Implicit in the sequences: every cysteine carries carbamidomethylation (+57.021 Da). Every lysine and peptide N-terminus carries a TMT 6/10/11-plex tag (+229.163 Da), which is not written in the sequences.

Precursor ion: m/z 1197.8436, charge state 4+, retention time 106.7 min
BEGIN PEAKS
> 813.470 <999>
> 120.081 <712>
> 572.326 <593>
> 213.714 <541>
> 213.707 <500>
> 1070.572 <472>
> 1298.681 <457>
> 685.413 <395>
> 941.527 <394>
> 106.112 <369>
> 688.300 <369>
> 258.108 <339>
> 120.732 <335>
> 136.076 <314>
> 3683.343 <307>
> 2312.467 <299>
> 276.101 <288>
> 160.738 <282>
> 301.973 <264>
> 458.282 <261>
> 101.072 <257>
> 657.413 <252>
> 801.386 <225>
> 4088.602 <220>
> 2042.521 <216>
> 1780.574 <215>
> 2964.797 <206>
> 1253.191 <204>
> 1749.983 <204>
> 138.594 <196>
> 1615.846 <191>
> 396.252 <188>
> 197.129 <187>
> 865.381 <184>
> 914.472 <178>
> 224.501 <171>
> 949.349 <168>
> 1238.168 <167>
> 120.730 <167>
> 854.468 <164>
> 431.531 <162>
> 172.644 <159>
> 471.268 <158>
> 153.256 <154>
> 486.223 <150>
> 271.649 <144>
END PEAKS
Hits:
* LDNLQQEIDFLTALYQAELSQM(ox)QTQISETNVILSM(ox)DNNR (about even, 60%)
Neutral mass: 4787.345 Da
Fragment assignments:
| m/z | ion |
|---|---|
| 101.07 | imm(Q) |
| 120.08 | imm(F) |
| 136.08 | imm(Y) |
| 458.28 | b2 |
| 486.22 | internal QEID |
| 572.33 | b3 |
| 657.41 | a4 |
| 685.41 | b4 |
| 688.30 | y6-64 |
| 801.39 | y7-64 |
| 813.47 | b5 |
| 865.38 | y7 |
| 914.47 | y8-64 |
| 941.53 | b6 |
| 1070.57 | b7 |
| 1298.68 | b9 |

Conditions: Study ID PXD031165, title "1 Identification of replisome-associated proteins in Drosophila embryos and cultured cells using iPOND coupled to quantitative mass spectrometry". Origin (species): Drosophila melanogaster. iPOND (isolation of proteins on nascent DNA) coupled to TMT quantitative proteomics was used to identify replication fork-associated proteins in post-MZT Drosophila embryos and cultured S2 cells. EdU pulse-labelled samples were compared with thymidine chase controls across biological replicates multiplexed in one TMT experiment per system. Conditions of this sample: material: whole embryos; time: 3-5 h after egg laying (post-MZT); extract: iPOND streptavidin pull-down of EdU-labelled nascent chromatin; multiplexed conditions: EdU pulse and thymidine chase replicates. Peptides were produced with trypsin as the protease. How were the ions fragmented? By HCD.